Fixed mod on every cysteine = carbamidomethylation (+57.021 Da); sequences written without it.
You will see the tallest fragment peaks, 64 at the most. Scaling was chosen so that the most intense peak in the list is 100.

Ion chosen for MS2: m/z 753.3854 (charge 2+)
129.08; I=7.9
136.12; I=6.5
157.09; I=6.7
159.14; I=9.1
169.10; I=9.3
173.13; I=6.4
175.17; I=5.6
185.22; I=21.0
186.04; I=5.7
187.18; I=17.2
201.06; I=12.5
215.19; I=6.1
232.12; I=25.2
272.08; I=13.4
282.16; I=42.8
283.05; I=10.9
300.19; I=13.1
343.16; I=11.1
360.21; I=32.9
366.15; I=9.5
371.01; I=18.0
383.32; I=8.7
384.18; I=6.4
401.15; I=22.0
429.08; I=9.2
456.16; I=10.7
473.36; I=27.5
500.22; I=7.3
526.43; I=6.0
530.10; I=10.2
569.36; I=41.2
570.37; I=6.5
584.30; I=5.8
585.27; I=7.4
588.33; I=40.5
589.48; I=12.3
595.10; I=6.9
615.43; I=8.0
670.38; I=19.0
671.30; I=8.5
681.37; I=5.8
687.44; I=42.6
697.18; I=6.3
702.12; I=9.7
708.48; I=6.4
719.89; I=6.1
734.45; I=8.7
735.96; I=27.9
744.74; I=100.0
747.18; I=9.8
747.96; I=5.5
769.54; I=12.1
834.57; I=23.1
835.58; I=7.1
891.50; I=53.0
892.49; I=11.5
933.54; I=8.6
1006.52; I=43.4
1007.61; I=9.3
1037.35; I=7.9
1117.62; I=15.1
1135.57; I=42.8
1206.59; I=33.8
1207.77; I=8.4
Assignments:
175.17: y1
232.12: y2
360.21: y3
473.36: y4
588.33: y5
687.44: y6
834.57: y7
891.50: y8
1006.52: y9
1135.57: y10
1206.59: y11
187.18: b2
300.19: b3
500.22: b5
615.43: b6
157.09: y1-18
215.19: y2-17
670.38: y6-17
1117.62: y10-18
169.10: b2-18
282.16: b3-18
159.14: a2
272.08: a3
343.16: y3-17 or a4
744.74: parent-18(2+)
589.48: y5+i
671.30: y6-17+i
835.58: y7+i
892.49: y8+i
1007.61: y9+i
1207.77: y11+i
Proposed sequence: VSLAEDGFVDIQGR, 99%
PTMs: none | Elemental formula: C65H104N18O23 | Intensity explained: 67% | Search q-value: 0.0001 | Protein: Uncharacterized protein (TK0001_4748, A0A2N9AVJ2) | Species: Methylorubrum extorquens | Precursor neutral mass: 1504.756 Da | Residues the ladder does not order: V1-S2

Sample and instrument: This sample is of Methylorubrum extorquens PA1 origin. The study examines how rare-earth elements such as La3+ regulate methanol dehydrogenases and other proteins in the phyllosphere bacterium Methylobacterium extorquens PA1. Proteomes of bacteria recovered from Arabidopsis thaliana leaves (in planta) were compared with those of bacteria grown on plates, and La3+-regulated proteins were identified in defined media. Sample conditions: strain: PA1; material: bacterial cells; setting: in planta (Arabidopsis thaliana phyllosphere). Proteins were cut into peptides with trypsin. The peptide ions were fragmented by HCD; the mass spectrometer was Orbitrap Fusion. Fragment m/z values are accurate only to about 0.5.